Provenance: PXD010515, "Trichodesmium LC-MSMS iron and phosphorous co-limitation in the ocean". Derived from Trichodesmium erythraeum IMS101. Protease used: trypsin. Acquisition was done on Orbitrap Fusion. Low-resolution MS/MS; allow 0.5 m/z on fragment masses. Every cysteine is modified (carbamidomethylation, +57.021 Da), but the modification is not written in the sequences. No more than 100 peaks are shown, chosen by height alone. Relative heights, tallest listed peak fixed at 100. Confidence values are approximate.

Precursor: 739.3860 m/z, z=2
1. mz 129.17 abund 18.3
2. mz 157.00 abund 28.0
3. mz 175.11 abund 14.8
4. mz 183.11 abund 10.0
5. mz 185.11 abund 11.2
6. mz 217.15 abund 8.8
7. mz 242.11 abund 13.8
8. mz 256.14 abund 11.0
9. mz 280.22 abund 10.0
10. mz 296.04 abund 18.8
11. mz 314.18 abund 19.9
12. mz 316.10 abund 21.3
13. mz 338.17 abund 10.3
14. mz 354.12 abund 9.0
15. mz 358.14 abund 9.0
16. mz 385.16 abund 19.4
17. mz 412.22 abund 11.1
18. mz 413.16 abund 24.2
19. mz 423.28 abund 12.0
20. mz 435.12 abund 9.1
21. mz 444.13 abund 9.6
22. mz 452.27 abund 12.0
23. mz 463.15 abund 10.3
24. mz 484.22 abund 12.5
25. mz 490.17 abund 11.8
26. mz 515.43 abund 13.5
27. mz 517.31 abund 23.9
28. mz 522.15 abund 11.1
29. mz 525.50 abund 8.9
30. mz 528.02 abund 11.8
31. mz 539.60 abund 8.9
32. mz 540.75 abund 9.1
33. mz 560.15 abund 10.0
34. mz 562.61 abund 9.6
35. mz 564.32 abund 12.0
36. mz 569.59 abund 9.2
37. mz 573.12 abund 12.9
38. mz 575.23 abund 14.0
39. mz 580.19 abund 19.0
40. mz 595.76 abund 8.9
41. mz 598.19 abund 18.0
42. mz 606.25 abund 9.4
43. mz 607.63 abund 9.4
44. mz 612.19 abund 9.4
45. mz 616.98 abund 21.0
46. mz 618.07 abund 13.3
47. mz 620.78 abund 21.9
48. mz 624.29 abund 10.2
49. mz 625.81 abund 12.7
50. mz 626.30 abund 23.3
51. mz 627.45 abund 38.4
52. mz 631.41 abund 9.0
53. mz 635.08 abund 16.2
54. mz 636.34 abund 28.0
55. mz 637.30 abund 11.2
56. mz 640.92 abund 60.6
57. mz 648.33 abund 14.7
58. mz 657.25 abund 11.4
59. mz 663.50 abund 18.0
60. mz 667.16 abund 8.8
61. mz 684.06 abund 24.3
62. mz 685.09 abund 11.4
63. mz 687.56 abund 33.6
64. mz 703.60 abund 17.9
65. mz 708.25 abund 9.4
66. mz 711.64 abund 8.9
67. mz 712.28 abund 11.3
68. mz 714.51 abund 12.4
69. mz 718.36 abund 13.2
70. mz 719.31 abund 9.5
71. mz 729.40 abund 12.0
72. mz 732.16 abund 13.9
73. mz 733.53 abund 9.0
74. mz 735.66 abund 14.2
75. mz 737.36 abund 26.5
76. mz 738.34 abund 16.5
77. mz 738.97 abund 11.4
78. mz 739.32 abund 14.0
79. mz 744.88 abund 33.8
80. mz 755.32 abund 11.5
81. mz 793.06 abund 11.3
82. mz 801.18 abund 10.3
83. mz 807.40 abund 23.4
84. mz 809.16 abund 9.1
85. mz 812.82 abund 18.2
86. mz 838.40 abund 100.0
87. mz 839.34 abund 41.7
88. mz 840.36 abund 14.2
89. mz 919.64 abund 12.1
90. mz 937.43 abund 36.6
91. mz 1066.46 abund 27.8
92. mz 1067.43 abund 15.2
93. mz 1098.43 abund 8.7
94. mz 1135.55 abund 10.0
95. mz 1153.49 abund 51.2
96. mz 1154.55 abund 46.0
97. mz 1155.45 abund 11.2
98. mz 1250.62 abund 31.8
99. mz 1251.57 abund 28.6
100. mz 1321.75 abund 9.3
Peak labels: {"157.00": "b2", "175.11": "y1", "338.17": "y2", "412.22": "b5", "625.81": "y11(2+)", "636.34": "y5", "637.30": "y5+i", "737.36": "y6", "738.34": "y6+i", "838.40": "y7", "839.34": "y7+i", "937.43": "y8", "1066.46": "y9", "1067.43": "y9+i", "1135.55": "y10-H2O", "1153.49": "y10", "1154.55": "y10+i", "1250.62": "y11", "1251.57": "y11+i", "1321.75": "y12"}
Likeliest peptide: GVAPSEVTTGQIYR
Match probability: 0.99
Runners-up: none
Modified residues: none
Molecular formula: C64H104N18O22
Theoretical neutral mass: 1476.7573 Da
Error: +0.1 ppm
Bond coverage: 10 of 13
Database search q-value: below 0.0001
Residues the ladder does not order: G1-V2, G10-I12